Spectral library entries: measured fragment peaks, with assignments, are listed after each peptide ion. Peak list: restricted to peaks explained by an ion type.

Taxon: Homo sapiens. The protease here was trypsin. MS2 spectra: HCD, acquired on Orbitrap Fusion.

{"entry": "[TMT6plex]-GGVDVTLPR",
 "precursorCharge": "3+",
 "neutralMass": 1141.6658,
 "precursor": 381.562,
 "mz_values": [558.307,486.304,272.171,255.145,344.212,175.119,443.281,415.286,385.256,187.143,230.171,316.216,585.370,158.092,287.191,657.376,254.161,215.139,136.589,567.362,740.417,368.227],
 "intensity_values": [100,61,44,36,34,33,27,25,20,15,9,7,7,6,5,4,4,2,2,2,2,2],
 "assignment": ["b4","y4","y2","y2-NH3","b2","y1","b3","a3","y3","internal TL-CO","tag ion","a2","y5","y1-NH3","b1","b5","y2-H2O","internal TL","y2^2+","y5-H2O","b6-H2O","y3-NH3"]}
P(correct): 99%